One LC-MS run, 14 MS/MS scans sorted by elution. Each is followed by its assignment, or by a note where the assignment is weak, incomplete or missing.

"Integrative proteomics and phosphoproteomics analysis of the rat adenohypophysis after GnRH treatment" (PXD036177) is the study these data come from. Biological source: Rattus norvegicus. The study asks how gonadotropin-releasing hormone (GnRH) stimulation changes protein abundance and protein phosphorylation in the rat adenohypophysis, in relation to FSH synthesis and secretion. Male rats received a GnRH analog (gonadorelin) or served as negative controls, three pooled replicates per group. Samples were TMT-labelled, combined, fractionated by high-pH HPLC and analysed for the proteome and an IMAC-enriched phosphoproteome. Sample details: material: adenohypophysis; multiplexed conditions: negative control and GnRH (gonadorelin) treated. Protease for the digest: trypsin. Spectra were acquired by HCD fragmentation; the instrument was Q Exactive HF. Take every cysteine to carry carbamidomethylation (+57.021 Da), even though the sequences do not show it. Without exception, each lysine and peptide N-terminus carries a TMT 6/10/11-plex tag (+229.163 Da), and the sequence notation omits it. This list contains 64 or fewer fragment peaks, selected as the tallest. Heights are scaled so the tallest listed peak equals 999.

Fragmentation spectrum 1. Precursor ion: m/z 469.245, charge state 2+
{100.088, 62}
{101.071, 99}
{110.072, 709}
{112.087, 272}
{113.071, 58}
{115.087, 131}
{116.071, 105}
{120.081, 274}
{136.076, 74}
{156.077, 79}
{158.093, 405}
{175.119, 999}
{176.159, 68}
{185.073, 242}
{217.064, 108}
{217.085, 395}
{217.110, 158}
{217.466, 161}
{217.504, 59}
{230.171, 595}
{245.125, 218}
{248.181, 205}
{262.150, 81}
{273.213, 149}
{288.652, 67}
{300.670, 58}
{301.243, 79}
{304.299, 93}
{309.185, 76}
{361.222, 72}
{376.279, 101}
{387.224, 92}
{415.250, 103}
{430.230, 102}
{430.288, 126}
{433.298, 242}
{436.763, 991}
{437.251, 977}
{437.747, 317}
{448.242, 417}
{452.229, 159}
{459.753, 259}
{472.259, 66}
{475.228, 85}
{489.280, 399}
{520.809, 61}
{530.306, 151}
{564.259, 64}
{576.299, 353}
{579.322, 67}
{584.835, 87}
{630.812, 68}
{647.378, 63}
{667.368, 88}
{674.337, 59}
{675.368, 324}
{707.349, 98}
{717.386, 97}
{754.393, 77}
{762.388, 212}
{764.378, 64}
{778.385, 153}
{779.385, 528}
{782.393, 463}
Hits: unknown
Measured neutral mass: 936.475 Da

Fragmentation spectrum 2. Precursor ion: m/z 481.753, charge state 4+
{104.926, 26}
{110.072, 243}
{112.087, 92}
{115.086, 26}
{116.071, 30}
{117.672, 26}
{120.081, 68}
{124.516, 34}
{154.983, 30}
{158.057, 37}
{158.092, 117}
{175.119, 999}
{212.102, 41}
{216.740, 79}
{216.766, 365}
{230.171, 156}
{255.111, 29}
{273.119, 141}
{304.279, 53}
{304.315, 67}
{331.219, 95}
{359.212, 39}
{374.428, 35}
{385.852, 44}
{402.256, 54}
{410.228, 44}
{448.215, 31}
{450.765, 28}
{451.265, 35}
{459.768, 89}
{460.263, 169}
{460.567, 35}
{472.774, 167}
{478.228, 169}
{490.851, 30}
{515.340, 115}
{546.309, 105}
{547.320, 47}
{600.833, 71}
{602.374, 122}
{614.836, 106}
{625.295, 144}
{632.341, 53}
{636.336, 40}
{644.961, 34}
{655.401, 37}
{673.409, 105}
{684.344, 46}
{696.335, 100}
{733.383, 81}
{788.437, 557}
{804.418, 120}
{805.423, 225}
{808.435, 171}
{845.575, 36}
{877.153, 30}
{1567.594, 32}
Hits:
1. ETPPPRPSHAFSSER: good, 95%
Formula: C81[13C]4H131N24[15N]O26
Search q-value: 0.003
Species: Rattus norvegicus
Measured neutral mass: 1922.983 Da
Assignments:
{104.926, 26} = unknown
{110.072, 243} = imm. H
{112.087, 92} = imm. R-NH3
{115.086, 26} = unknown
{116.071, 30} = unknown
{117.672, 26} = unknown
{120.081, 68} = imm. F
{124.516, 34} = unknown
{154.983, 30} = unknown
{158.057, 37} = unknown
{158.092, 117} = y1-NH3
{175.119, 999} = y1
{212.102, 41} = unknown
{216.740, 79} = unknown
{216.766, 365} = unknown
{230.171, 156} = cleaved tag
{255.111, 29} = unknown
{273.119, 141} = unknown
{304.279, 53} = unknown
{304.315, 67} = unknown
{331.219, 95} = a1
{359.212, 39} = b1
{374.428, 35} = unknown
{385.852, 44} = unknown
{402.256, 54} = unknown
{410.228, 44} = b9+++
{448.215, 31} = unknown
{450.765, 28} = unknown
{451.265, 35} = unknown
{459.768, 89} = unknown
{460.263, 169} = b2
{460.567, 35} = unknown
{472.774, 167} = unknown
{478.228, 169} = y4
{490.851, 30} = unknown
{515.340, 115} = unknown
{546.309, 105} = b8++
{547.320, 47} = unknown
{600.833, 71} = unknown
{602.374, 122} = unknown
{614.836, 106} = b9++
{625.295, 144} = y5
{632.341, 53} = unknown
{636.336, 40} = unknown
{644.961, 34} = unknown
{655.401, 37} = unknown
{673.409, 105} = unknown
{684.344, 46} = y12++
{696.335, 100} = y6
{733.383, 81} = unknown
{788.437, 557} = unknown
{804.418, 120} = unknown
{805.423, 225} = unknown
{808.435, 171} = unknown
{845.575, 36} = unknown
{877.153, 30} = unknown
{1567.594, 32} = unknown

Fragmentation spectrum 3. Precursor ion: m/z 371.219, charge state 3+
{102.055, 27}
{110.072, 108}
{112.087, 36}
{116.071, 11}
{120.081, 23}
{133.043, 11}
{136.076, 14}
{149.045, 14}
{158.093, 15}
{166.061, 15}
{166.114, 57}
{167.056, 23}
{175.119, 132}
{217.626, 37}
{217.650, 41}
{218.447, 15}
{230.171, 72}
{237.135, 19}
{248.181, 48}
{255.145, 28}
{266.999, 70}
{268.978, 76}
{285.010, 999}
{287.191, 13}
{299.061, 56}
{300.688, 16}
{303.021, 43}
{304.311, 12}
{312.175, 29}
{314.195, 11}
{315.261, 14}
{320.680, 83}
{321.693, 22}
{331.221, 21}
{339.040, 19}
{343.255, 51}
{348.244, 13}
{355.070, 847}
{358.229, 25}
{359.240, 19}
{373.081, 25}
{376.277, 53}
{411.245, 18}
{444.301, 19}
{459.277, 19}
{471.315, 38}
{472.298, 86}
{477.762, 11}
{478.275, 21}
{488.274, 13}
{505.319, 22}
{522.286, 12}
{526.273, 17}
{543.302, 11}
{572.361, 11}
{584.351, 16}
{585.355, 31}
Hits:
1. TQLEVHR: tentative, 45%
2. LTQVEHR: speculative, 30%
Another sequence also explains some of the peaks.
Measured neutral mass: 1110.635 Da
Assignments for the first candidate:
{102.055, 27} = imm. E
{110.072, 108} = imm. H
{112.087, 36} = imm. R-NH3
{116.071, 11} = unknown
{120.081, 23} = unknown
{133.043, 11} = unknown
{136.076, 14} = unknown
{149.045, 14} = unknown
{158.093, 15} = y1-NH3
{166.061, 15} = unknown
{166.114, 57} = unknown
{167.056, 23} = unknown
{175.119, 132} = y1
{217.626, 37} = unknown
{217.650, 41} = unknown
{218.447, 15} = unknown
{230.171, 72} = cleaved tag
{237.135, 19} = unknown
{248.181, 48} = unknown
{255.145, 28} = unknown
{266.999, 70} = unknown
{268.978, 76} = unknown
{285.010, 999} = unknown
{287.191, 13} = unknown
{299.061, 56} = unknown
{300.688, 16} = unknown
{303.021, 43} = unknown
{304.311, 12} = unknown
{312.175, 29} = y2
{314.195, 11} = unknown
{315.261, 14} = unknown
{320.680, 83} = unknown
{321.693, 22} = unknown
{331.221, 21} = b1
{339.040, 19} = unknown
{343.255, 51} = unknown
{348.244, 13} = unknown
{355.070, 847} = unknown
{358.229, 25} = unknown
{359.240, 19} = unknown
{373.081, 25} = unknown
{376.277, 53} = unknown
{411.245, 18} = y3
{444.301, 19} = unknown
{459.277, 19} = b2
{471.315, 38} = unknown
{472.298, 86} = unknown
{477.762, 11} = unknown
{478.275, 21} = unknown
{488.274, 13} = unknown
{505.319, 22} = unknown
{522.286, 12} = y4-H2O
{526.273, 17} = unknown
{543.302, 11} = unknown
{572.361, 11} = b3
{584.351, 16} = unknown
{585.355, 31} = unknown

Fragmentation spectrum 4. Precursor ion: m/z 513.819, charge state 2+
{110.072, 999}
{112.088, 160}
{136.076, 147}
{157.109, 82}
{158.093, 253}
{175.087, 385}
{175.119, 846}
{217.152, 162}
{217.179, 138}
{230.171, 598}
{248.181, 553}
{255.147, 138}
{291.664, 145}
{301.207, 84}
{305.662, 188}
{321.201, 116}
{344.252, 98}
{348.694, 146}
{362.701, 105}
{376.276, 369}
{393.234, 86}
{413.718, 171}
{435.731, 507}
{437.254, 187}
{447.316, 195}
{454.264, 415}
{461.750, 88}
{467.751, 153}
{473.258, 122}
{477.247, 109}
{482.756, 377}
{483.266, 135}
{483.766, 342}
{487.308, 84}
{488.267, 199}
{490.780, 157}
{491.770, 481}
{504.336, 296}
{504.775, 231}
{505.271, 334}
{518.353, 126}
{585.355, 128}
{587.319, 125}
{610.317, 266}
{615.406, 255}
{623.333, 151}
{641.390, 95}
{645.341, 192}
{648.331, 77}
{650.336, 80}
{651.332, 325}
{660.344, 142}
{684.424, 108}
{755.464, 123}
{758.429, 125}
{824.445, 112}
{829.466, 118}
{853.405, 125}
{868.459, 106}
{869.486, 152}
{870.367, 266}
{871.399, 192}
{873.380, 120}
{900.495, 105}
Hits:
1. GAQVVAPR: fair, 75%
Measured neutral mass: 1025.623 Da
Assignments:
{110.072, 999} = unknown
{112.088, 160} = imm. R-NH3
{136.076, 147} = unknown
{157.109, 82} = y1-H2O
{158.093, 253} = y1-NH3
{175.087, 385} = unknown
{175.119, 846} = y1
{217.152, 162} = unknown
{217.179, 138} = unknown
{230.171, 598} = cleaved tag
{248.181, 553} = unknown
{255.147, 138} = y2-NH3
{291.664, 145} = unknown
{301.207, 84} = unknown
{305.662, 188} = unknown
{321.201, 116} = unknown
{344.252, 98} = unknown
{348.694, 146} = unknown
{362.701, 105} = unknown
{376.276, 369} = unknown
{393.234, 86} = unknown
{413.718, 171} = unknown
{435.731, 507} = unknown
{437.254, 187} = unknown
{447.316, 195} = unknown
{454.264, 415} = unknown
{461.750, 88} = unknown
{467.751, 153} = unknown
{473.258, 122} = unknown
{477.247, 109} = unknown
{482.756, 377} = unknown
{483.266, 135} = unknown
{483.766, 342} = unknown
{487.308, 84} = unknown
{488.267, 199} = unknown
{490.780, 157} = unknown
{491.770, 481} = unknown
{504.336, 296} = unknown
{504.775, 231} = unknown
{505.271, 334} = unknown
{518.353, 126} = unknown
{585.355, 128} = b4
{587.319, 125} = unknown
{610.317, 266} = unknown
{615.406, 255} = unknown
{623.333, 151} = unknown
{641.390, 95} = unknown
{645.341, 192} = unknown
{648.331, 77} = unknown
{650.336, 80} = unknown
{651.332, 325} = unknown
{660.344, 142} = unknown
{684.424, 108} = b5
{755.464, 123} = b6
{758.429, 125} = unknown
{824.445, 112} = unknown
{829.466, 118} = unknown
{853.405, 125} = unknown
{868.459, 106} = unknown
{869.486, 152} = unknown
{870.367, 266} = unknown
{871.399, 192} = unknown
{873.380, 120} = unknown
{900.495, 105} = unknown

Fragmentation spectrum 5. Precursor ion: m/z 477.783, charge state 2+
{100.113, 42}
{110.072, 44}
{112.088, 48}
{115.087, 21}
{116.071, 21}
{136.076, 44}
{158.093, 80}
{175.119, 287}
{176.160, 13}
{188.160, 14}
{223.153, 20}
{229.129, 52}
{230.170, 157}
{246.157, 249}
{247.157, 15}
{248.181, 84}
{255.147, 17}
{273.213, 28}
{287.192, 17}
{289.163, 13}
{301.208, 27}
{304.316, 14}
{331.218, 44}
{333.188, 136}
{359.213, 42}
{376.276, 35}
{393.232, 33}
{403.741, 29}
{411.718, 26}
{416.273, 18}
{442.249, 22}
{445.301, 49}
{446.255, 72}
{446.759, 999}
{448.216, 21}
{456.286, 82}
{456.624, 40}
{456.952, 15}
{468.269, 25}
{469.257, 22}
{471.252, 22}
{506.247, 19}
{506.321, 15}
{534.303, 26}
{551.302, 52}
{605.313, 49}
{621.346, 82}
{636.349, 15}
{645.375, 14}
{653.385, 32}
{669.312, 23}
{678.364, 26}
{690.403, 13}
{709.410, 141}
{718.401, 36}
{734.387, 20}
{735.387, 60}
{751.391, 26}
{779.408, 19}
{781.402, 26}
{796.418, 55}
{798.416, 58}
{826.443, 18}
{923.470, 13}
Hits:
1. GPPLDAR: speculative, 35%
Measured neutral mass: 953.551 Da
Assignments:
{100.113, 42} = unknown
{110.072, 44} = unknown
{112.088, 48} = imm. R-NH3
{115.087, 21} = unknown
{116.071, 21} = unknown
{136.076, 44} = unknown
{158.093, 80} = y1-NH3
{175.119, 287} = y1
{176.160, 13} = unknown
{188.160, 14} = unknown
{223.153, 20} = unknown
{229.129, 52} = y2-NH3
{230.170, 157} = cleaved tag
{246.157, 249} = y2
{247.157, 15} = unknown
{248.181, 84} = unknown
{255.147, 17} = unknown
{273.213, 28} = unknown
{287.192, 17} = b1
{289.163, 13} = unknown
{301.208, 27} = unknown
{304.316, 14} = unknown
{331.218, 44} = unknown
{333.188, 136} = unknown
{359.213, 42} = unknown
{376.276, 35} = unknown
{393.232, 33} = unknown
{403.741, 29} = unknown
{411.718, 26} = unknown
{416.273, 18} = unknown
{442.249, 22} = unknown
{445.301, 49} = unknown
{446.255, 72} = unknown
{446.759, 999} = unknown
{448.216, 21} = unknown
{456.286, 82} = unknown
{456.624, 40} = unknown
{456.952, 15} = unknown
{468.269, 25} = unknown
{469.257, 22} = unknown
{471.252, 22} = unknown
{506.247, 19} = unknown
{506.321, 15} = unknown
{534.303, 26} = unknown
{551.302, 52} = unknown
{605.313, 49} = unknown
{621.346, 82} = unknown
{636.349, 15} = unknown
{645.375, 14} = unknown
{653.385, 32} = unknown
{669.312, 23} = unknown
{678.364, 26} = unknown
{690.403, 13} = unknown
{709.410, 141} = b5
{718.401, 36} = unknown
{734.387, 20} = unknown
{735.387, 60} = unknown
{751.391, 26} = unknown
{779.408, 19} = unknown
{781.402, 26} = unknown
{796.418, 55} = unknown
{798.416, 58} = unknown
{826.443, 18} = unknown
{923.470, 13} = unknown

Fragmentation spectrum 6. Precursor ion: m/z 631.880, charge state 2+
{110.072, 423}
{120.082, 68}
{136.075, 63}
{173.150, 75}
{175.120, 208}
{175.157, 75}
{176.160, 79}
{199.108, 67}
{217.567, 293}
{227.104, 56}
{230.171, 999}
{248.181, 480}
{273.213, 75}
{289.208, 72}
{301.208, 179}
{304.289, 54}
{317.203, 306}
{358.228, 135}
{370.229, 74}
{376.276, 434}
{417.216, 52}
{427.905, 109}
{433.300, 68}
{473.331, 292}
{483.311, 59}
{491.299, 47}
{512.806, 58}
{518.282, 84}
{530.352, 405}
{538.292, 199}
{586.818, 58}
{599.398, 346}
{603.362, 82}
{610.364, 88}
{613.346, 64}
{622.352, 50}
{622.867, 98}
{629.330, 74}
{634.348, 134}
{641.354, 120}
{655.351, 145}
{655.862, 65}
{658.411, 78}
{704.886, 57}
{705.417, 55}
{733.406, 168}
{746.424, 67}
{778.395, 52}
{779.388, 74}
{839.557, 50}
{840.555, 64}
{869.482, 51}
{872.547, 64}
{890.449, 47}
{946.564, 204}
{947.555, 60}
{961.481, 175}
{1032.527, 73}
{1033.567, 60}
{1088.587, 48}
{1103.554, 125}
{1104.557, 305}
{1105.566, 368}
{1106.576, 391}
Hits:
1. SPGYVPGK: fair, 70%
Measured neutral mass: 1261.745 Da
Assignments:
{110.072, 423} = unknown
{120.082, 68} = unknown
{136.075, 63} = imm. Y
{173.150, 75} = unknown
{175.120, 208} = unknown
{175.157, 75} = unknown
{176.160, 79} = unknown
{199.108, 67} = unknown
{217.567, 293} = unknown
{227.104, 56} = unknown
{230.171, 999} = cleaved tag
{248.181, 480} = unknown
{273.213, 75} = unknown
{289.208, 72} = a1
{301.208, 179} = unknown
{304.289, 54} = unknown
{317.203, 306} = b1
{358.228, 135} = unknown
{370.229, 74} = unknown
{376.276, 434} = y1
{417.216, 52} = int(PGYV)
{427.905, 109} = unknown
{433.300, 68} = y2
{473.331, 292} = unknown
{483.311, 59} = unknown
{491.299, 47} = unknown
{512.806, 58} = unknown
{518.282, 84} = unknown
{530.352, 405} = y3
{538.292, 199} = unknown
{586.818, 58} = unknown
{599.398, 346} = unknown
{603.362, 82} = unknown
{610.364, 88} = unknown
{613.346, 64} = unknown
{622.352, 50} = unknown
{622.867, 98} = p-H2O++
{629.330, 74} = unknown
{634.348, 134} = b4
{641.354, 120} = unknown
{655.351, 145} = unknown
{655.862, 65} = unknown
{658.411, 78} = unknown
{704.886, 57} = unknown
{705.417, 55} = a5
{733.406, 168} = b5
{746.424, 67} = unknown
{778.395, 52} = unknown
{779.388, 74} = unknown
{839.557, 50} = unknown
{840.555, 64} = unknown
{869.482, 51} = b7-H2O
{872.547, 64} = unknown
{890.449, 47} = unknown
{946.564, 204} = y7
{947.555, 60} = unknown
{961.481, 175} = unknown
{1032.527, 73} = unknown
{1033.567, 60} = unknown
{1088.587, 48} = unknown
{1103.554, 125} = unknown
{1104.557, 305} = unknown
{1105.566, 368} = unknown
{1106.576, 391} = unknown

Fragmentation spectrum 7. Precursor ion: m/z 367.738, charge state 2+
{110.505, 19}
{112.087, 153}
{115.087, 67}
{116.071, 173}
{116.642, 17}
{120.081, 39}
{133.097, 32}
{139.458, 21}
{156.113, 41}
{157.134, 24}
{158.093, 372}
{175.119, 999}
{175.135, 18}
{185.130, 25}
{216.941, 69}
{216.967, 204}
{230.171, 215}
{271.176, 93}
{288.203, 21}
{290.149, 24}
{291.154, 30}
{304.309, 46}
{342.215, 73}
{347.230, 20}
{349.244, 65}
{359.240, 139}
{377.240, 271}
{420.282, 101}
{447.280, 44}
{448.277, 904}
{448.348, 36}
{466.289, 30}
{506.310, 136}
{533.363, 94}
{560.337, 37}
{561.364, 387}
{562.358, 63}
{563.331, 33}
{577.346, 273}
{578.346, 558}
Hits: unknown
Measured neutral mass: 733.461 Da

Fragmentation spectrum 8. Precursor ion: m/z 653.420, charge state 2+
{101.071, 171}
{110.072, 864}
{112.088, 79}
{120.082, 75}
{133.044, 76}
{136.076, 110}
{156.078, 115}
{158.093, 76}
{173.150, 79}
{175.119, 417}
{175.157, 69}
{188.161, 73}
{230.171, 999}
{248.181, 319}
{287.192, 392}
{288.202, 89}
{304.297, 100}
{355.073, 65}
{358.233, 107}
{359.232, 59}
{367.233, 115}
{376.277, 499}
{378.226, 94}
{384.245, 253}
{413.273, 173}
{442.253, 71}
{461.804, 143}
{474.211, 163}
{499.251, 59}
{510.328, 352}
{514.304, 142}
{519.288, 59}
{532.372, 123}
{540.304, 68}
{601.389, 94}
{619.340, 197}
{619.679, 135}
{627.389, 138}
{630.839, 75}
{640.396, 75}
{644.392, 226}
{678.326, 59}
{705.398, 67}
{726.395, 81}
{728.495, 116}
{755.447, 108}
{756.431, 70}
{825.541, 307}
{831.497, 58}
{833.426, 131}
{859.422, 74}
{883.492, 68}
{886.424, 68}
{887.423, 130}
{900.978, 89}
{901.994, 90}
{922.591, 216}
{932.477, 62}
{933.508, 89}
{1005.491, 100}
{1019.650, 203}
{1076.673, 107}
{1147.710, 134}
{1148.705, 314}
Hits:
1. GPPRHKR: speculative, 35%
2. PGPPVGPVK: speculative, 20%
Another sequence also explains some of the peaks.
Measured neutral mass: 1304.825 Da
Assignments for the first candidate:
{101.071, 171} = unknown
{110.072, 864} = imm. H
{112.088, 79} = imm. R-NH3
{120.082, 75} = unknown
{133.044, 76} = unknown
{136.076, 110} = unknown
{156.078, 115} = unknown
{158.093, 76} = y1-NH3
{173.150, 79} = unknown
{175.119, 417} = y1
{175.157, 69} = unknown
{188.161, 73} = unknown
{230.171, 999} = cleaved tag
{248.181, 319} = unknown
{287.192, 392} = b1
{288.202, 89} = unknown
{304.297, 100} = unknown
{355.073, 65} = unknown
{358.233, 107} = unknown
{359.232, 59} = unknown
{367.233, 115} = unknown
{376.277, 499} = unknown
{378.226, 94} = unknown
{384.245, 253} = b2
{413.273, 173} = y4++
{442.253, 71} = unknown
{461.804, 143} = y5++
{474.211, 163} = unknown
{499.251, 59} = unknown
{510.328, 352} = y6++
{514.304, 142} = unknown
{519.288, 59} = unknown
{532.372, 123} = y2
{540.304, 68} = unknown
{601.389, 94} = unknown
{619.340, 197} = unknown
{619.679, 135} = unknown
{627.389, 138} = unknown
{630.839, 75} = unknown
{640.396, 75} = unknown
{644.392, 226} = unknown
{678.326, 59} = unknown
{705.398, 67} = unknown
{726.395, 81} = unknown
{728.495, 116} = unknown
{755.447, 108} = unknown
{756.431, 70} = unknown
{825.541, 307} = y4
{831.497, 58} = unknown
{833.426, 131} = unknown
{859.422, 74} = unknown
{883.492, 68} = unknown
{886.424, 68} = unknown
{887.423, 130} = unknown
{900.978, 89} = unknown
{901.994, 90} = unknown
{922.591, 216} = y5
{932.477, 62} = unknown
{933.508, 89} = unknown
{1005.491, 100} = unknown
{1019.650, 203} = y6
{1076.673, 107} = unknown
{1147.710, 134} = unknown
{1148.705, 314} = unknown

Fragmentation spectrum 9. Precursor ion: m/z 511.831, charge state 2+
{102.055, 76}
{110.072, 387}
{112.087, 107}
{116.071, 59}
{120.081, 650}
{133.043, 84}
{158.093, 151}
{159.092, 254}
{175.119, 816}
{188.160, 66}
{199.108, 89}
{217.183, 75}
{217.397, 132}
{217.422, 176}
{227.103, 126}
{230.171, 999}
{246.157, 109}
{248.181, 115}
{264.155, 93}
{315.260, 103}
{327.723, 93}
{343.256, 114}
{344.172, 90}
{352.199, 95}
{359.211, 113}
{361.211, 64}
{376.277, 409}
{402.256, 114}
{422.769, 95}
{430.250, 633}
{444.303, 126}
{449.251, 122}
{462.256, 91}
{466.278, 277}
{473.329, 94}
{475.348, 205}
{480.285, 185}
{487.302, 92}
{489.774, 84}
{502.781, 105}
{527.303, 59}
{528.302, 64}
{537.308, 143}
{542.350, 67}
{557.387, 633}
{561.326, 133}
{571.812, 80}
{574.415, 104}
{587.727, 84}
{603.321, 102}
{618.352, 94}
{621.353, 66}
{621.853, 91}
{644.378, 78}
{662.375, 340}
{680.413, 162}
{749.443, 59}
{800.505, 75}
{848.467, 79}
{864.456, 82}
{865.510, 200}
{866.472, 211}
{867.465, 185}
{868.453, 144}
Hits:
1. LTLPPPR: tentative, 45%
Measured neutral mass: 1021.647 Da
Assignments:
{102.055, 76} = unknown
{110.072, 387} = unknown
{112.087, 107} = imm. R-NH3
{116.071, 59} = unknown
{120.081, 650} = unknown
{133.043, 84} = unknown
{158.093, 151} = y1-NH3
{159.092, 254} = unknown
{175.119, 816} = y1
{188.160, 66} = unknown
{199.108, 89} = unknown
{217.183, 75} = unknown
{217.397, 132} = unknown
{217.422, 176} = unknown
{227.103, 126} = unknown
{230.171, 999} = cleaved tag
{246.157, 109} = unknown
{248.181, 115} = unknown
{264.155, 93} = unknown
{315.260, 103} = a1
{327.723, 93} = unknown
{343.256, 114} = b1
{344.172, 90} = unknown
{352.199, 95} = y3-NH3
{359.211, 113} = unknown
{361.211, 64} = unknown
{376.277, 409} = unknown
{402.256, 114} = unknown
{422.769, 95} = unknown
{430.250, 633} = unknown
{444.303, 126} = b2
{449.251, 122} = y4-NH3
{462.256, 91} = unknown
{466.278, 277} = y4
{473.329, 94} = unknown
{475.348, 205} = unknown
{480.285, 185} = unknown
{487.302, 92} = unknown
{489.774, 84} = unknown
{502.781, 105} = unknown
{527.303, 59} = unknown
{528.302, 64} = unknown
{537.308, 143} = unknown
{542.350, 67} = unknown
{557.387, 633} = b3
{561.326, 133} = unknown
{571.812, 80} = unknown
{574.415, 104} = unknown
{587.727, 84} = unknown
{603.321, 102} = unknown
{618.352, 94} = unknown
{621.353, 66} = unknown
{621.853, 91} = unknown
{644.378, 78} = unknown
{662.375, 340} = unknown
{680.413, 162} = y6
{749.443, 59} = unknown
{800.505, 75} = unknown
{848.467, 79} = unknown
{864.456, 82} = unknown
{865.510, 200} = unknown
{866.472, 211} = unknown
{867.465, 185} = unknown
{868.453, 144} = unknown

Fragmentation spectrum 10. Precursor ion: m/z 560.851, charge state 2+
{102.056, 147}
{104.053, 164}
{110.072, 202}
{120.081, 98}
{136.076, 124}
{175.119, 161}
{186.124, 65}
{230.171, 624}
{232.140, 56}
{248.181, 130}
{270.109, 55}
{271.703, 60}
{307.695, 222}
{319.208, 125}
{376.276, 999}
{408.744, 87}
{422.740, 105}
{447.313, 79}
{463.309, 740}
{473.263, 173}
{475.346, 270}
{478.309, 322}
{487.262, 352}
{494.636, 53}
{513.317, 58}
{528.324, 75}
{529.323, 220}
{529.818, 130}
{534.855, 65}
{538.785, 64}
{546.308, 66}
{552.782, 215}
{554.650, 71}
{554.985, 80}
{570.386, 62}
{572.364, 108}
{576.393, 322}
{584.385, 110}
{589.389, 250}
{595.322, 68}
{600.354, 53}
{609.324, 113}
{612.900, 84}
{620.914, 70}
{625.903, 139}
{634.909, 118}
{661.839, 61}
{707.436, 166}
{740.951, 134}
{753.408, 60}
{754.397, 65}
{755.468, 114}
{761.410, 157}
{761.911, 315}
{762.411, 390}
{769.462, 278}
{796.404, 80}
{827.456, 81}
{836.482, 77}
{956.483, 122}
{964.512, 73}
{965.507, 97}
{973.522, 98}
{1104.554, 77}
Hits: none found
Measured neutral mass: 1119.687 Da

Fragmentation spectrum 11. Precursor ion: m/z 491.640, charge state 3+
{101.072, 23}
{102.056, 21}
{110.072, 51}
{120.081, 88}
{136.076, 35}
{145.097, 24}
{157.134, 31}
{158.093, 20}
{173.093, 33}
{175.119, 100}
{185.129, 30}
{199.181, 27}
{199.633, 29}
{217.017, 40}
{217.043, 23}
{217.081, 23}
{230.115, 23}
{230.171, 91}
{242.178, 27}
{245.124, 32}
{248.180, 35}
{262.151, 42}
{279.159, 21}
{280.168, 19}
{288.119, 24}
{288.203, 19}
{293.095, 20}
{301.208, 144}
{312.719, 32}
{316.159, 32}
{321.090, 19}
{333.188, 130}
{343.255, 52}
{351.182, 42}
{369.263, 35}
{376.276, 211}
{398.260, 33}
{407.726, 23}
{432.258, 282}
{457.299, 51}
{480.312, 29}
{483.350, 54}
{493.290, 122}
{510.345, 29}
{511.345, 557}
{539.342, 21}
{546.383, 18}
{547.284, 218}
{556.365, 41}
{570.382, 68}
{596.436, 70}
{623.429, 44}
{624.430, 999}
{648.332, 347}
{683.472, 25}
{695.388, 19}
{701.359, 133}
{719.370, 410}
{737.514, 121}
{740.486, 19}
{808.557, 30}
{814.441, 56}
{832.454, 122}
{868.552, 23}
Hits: none found
Measured neutral mass: 1471.898 Da

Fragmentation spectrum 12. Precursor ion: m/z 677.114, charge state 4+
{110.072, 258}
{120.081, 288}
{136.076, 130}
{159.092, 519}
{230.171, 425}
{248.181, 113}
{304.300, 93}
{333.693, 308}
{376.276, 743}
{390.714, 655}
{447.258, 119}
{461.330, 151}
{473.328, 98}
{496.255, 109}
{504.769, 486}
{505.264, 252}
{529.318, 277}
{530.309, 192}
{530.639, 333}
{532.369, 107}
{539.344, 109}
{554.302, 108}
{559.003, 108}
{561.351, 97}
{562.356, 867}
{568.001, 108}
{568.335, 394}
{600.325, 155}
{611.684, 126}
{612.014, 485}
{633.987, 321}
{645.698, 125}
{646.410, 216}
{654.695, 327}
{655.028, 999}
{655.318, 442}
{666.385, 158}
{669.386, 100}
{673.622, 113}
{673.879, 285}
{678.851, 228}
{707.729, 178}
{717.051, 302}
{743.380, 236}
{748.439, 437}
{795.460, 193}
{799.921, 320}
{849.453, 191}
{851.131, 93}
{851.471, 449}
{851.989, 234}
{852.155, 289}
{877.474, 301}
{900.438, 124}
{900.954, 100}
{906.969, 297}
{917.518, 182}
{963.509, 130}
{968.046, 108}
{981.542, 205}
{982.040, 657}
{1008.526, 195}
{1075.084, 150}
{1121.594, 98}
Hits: unidentified
Measured neutral mass: 2704.427 Da

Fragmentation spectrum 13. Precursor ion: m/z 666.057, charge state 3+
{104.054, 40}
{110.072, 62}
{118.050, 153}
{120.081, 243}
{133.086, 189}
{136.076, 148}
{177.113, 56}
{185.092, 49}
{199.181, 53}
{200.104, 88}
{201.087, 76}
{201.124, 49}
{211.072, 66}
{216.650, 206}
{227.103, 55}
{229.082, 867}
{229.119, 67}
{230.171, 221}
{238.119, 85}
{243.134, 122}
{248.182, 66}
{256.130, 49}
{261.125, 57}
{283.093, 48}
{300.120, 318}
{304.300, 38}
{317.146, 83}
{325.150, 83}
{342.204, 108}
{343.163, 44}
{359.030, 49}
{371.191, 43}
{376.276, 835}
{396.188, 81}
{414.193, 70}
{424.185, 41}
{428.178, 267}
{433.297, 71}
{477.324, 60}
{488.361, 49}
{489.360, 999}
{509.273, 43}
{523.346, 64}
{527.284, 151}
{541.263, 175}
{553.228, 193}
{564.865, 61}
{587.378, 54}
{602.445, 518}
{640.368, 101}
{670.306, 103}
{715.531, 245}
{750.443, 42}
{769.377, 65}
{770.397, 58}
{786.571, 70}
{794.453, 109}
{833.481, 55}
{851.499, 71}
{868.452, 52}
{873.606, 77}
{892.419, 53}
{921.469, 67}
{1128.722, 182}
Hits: not identified
Measured neutral mass: 1995.149 Da

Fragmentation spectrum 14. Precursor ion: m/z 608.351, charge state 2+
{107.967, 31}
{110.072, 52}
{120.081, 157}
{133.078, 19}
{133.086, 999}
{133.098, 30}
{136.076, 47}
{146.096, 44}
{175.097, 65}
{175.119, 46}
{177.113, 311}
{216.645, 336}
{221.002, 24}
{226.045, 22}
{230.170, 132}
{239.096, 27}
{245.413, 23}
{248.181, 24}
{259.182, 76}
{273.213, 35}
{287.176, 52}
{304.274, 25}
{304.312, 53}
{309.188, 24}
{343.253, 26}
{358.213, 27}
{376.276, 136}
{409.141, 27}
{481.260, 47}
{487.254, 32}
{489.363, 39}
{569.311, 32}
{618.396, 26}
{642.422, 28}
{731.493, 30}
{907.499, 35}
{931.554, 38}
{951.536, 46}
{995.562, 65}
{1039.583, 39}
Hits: no confident match
Measured neutral mass: 1214.687 Da